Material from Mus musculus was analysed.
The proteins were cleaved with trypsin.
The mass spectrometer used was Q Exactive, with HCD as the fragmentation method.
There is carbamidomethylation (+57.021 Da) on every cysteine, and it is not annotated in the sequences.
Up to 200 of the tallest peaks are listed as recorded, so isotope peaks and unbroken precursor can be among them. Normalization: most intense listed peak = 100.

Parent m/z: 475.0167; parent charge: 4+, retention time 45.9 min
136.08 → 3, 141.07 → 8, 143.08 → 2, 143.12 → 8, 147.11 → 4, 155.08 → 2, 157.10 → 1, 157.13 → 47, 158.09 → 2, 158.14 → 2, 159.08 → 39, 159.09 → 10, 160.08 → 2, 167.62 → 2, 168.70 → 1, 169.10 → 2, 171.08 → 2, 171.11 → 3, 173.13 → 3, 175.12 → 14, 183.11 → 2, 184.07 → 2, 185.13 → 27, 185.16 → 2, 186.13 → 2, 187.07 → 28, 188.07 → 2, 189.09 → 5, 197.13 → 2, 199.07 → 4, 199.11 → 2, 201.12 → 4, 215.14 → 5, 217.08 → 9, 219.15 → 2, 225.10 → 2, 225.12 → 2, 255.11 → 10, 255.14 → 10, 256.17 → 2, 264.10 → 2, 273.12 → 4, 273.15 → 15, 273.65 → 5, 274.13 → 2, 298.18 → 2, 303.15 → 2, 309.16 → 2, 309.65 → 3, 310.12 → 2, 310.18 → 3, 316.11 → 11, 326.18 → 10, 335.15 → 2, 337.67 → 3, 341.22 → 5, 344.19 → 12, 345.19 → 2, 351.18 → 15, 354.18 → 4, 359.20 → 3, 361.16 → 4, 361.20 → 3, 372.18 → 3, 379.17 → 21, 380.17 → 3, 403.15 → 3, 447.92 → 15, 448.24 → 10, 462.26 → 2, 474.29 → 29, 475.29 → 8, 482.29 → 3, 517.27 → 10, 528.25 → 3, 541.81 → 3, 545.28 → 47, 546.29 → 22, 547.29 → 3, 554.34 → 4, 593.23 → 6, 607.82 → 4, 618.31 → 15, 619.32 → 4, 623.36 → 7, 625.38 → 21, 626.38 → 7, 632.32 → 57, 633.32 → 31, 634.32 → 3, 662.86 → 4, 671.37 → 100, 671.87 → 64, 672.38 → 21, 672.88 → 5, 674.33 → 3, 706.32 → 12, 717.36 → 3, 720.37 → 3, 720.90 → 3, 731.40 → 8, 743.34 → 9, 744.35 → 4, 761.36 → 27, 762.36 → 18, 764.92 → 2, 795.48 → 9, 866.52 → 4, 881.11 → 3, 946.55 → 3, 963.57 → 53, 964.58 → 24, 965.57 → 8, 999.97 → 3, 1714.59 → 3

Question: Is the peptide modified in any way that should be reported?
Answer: No, nothing to report.

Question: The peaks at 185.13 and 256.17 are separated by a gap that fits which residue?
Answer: Between the peaks lies a gap of 71.04, matching alanine (A), for which the residue mass is 71.04.

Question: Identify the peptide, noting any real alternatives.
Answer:
* ALAGSGVPGSHPAAVAGRPPK (very strong, 99%)

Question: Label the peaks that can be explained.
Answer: 147.11 y1, 341.22 y3, 171.11 y3++, 554.34 y5, 625.38 y6, 795.48 y8, 866.52 y9, 963.57 y10, 482.29 y10++, 671.37 y14++, 447.92 y14+++, 720.90 y15++, 185.13 b2, 256.17 b3, 946.55 y10-NH3, 662.86 y14-NH3++, 157.13 a2, 273.12 internal AGSG, 379.17 internal PGSH, 158.14 a2 13C, 186.13 b2 13C, 626.38 y6 13C, 671.87 y14++ 13C, 672.38 y14++ 13C2, 672.88 y14++ 13C3, 964.58 y10 13C